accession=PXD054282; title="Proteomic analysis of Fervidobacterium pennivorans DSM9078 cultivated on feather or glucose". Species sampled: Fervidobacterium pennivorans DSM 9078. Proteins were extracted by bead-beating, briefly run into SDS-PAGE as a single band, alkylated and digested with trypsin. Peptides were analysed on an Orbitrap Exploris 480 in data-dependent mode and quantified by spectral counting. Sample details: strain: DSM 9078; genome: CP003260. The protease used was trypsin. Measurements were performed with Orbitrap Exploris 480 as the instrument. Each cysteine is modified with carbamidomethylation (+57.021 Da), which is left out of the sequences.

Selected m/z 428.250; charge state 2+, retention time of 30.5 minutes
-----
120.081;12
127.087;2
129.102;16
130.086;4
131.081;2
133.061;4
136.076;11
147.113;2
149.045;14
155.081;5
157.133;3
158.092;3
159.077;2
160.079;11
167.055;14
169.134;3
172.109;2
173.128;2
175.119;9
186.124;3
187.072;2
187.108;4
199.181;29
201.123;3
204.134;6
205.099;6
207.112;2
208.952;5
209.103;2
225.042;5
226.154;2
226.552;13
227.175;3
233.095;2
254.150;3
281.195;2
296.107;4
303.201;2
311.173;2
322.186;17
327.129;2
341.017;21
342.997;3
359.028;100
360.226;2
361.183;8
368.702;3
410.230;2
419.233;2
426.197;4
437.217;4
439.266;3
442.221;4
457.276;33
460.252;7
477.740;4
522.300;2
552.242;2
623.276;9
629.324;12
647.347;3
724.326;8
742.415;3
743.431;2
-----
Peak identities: y1 +K 147.11 | y2 +G 204.13 | y3 +V 303.20 | y4 +G 360.23 | y5 +P 457.28 | y7 +GD 629.32 | y8 +I 742.42 | b2 +LI 227.18 | y1-H2O 129.10 | y1-NH3 130.09 | y2-H2O 186.12 | y2-NH3 187.11 | a2 199.18 | internal PGV 254.15 | internal PGVG 311.17 | internal GDPG 327.13
Interpretation: LIGDPGVGK (firm)
Formula: C38H66N10O12; Monoisotopic mass: 854.4862 Da; Backbone bonds with an ion: 7 of 8; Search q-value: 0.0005; Neutral mass: 854.485 Da; Cleavage: one end was not made by the enzyme